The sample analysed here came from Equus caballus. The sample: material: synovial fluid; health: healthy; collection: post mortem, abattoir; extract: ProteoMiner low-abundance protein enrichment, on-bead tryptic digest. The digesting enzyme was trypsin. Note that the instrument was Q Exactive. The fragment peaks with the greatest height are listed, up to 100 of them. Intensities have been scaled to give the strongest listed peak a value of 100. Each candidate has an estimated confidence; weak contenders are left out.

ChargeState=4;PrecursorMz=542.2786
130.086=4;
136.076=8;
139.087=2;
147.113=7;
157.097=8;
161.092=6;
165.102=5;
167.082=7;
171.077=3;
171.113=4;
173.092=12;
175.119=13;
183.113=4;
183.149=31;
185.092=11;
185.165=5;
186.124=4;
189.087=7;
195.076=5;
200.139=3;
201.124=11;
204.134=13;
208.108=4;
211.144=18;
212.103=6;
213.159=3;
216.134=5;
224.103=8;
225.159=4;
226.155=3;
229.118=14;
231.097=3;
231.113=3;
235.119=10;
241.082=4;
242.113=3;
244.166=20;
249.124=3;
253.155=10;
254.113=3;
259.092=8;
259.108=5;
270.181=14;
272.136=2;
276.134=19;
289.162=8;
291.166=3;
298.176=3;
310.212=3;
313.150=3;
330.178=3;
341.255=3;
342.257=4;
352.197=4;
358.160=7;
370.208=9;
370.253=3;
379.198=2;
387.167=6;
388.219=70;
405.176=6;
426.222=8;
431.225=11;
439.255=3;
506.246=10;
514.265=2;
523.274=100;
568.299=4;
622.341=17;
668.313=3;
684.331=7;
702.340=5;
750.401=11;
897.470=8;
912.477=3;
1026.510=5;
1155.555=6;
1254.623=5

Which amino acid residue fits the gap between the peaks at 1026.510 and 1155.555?
Between the peaks lies a gap of 129.045, matching glutamate (E), for which the residue mass is 129.043.

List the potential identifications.
TSKNPSSPIVEEFQVPHNR
Certainty: very high, 99%

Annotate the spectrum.
175.12 is y(1)+, 289.16 is y(2)+, 426.22 is y(3)+, 523.27 is y(4)+, 622.34 is y(5)+, 750.40 is y(6)+, 897.47 is y(7)+, 1026.51 is y(8)+, 1155.56 is y(9)+, 1254.62 is y(10)+, 189.09 is b(2)+, 431.23 is b(4)+, 702.34 is b(7)+, 912.48 is b(9)+, 272.14 is y(2)-NH3+, 506.25 is y(4)-NH3+, 171.08 is b(2)-H2O+, 684.33 is b(7)-H2O+, 161.09 is a(2)+, 298.18 is internal SPI, 310.21 is internal PIV, 330.18 is internal SKN, 358.16 is internal VEE, 387.17 is internal EFQ-H2O, 405.18 is internal EFQ, 439.26 is internal PIVE, 568.30 is internal PIVEE

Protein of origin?
Complement C1s subcomponent (C1S, A0A9L0SXE9), residues 108 to 126.

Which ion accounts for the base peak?
m/z: 523.274 | Ion: y(4)+ | Description: the last 4 residues (PHNR), charge 1+

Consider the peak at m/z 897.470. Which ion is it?
The identity of the m/z 897.470 peak is y(7)+: the last 7 residues (FQVPHNR), charge 1+.

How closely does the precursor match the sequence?
Against the calculated m/z of 542.2789, the error is -0.6 ppm.